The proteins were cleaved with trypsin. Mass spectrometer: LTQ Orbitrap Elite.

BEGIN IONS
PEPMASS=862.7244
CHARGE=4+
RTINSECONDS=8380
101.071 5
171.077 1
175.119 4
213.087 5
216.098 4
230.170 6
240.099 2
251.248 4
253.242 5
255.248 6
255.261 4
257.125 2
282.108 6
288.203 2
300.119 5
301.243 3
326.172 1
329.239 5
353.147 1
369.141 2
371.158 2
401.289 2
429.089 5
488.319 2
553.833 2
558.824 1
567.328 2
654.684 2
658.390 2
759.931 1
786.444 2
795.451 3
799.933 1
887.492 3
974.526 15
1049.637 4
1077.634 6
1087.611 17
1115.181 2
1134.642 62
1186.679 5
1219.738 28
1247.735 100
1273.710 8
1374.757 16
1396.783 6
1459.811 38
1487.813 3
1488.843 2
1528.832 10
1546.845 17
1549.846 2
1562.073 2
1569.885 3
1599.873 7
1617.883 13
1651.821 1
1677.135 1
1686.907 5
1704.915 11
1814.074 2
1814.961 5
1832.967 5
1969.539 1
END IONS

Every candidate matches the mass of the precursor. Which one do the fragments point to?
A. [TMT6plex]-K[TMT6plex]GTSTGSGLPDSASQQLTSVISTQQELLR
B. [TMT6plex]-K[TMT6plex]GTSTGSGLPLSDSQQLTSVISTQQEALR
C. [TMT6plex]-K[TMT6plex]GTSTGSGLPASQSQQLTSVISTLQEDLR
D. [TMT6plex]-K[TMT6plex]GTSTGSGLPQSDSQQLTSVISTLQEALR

Result: A, [TMT6plex]-K[TMT6plex]GTSTGSGLPDSASQQLTSVISTQQELLR.

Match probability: 99%
Matched peaks: 101.071 [Q immonium], 175.119 [y1], 213.087 [PD internal], 216.098 [SQ internal], 230.170 [intact tag], 257.125 [QQ internal], 282.108 [PDS-H2O internal], 288.203 [y2], 300.119 [PDS internal], 326.172 [LPD internal], 371.158 [PDSA internal], 401.289 [y3], 558.824 [b8-H2O++], 658.390 [y5], 786.444 [y6], 799.933 [y14-NH3++], 887.492 [y7], 974.526 [y8], 1049.637 [a7], 1077.634 [b7], 1087.611 [y9], 1134.642 [b8], 1186.679 [y10], 1219.738 [a9], 1247.735 [b9], 1273.710 [y11], 1374.757 [y12], 1459.811 [b11], 1528.832 [b12-H2O], 1546.845 [b12], 1599.873 [b13-H2O], 1617.883 [b13], 1686.907 [b14-H2O], 1704.915 [b14], 1814.961 [b15-H2O], 1832.967 [b15]